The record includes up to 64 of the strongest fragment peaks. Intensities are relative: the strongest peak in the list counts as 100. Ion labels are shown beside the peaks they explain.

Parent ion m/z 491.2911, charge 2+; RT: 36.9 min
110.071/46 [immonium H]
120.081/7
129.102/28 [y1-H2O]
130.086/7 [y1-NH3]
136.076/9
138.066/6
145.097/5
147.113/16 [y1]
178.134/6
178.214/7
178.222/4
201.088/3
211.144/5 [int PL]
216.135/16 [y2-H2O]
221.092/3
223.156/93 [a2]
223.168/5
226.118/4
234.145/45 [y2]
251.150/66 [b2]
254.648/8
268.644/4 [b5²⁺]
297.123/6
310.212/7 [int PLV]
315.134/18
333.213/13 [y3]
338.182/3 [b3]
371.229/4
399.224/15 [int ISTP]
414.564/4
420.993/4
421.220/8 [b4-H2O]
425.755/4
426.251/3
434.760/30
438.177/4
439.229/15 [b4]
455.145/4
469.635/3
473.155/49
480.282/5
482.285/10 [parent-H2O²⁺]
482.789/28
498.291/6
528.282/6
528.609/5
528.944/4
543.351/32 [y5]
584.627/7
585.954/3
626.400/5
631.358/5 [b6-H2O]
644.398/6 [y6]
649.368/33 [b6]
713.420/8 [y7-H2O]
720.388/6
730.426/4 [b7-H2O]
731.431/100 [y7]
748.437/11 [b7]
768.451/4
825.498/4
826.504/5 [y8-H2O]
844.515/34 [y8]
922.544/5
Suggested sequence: HISTPLVSK
Assignment confidence: 99%
Mods: none; Chemical formula: C44H76N12O13; Precursor error: +2.2 ppm; Explained intensity: 69%; Backbone bonds with an ion: 8 of 8; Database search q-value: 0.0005; Protein: E3 ubiquitin-protein ligase pellino homolog 3 (PELI3, Q8N2H9); Stretches of unproven order: none

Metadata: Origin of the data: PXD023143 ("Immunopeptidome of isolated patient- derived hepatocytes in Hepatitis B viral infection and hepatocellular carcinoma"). Species sampled: Homo sapiens. Experimental condition: extract: HLA-I bound peptides (immunoprecipitation). The experiment did not involve protease digestion of the sample. Spectra were acquired by HCD fragmentation; the instrument was Orbitrap Fusion Lumos.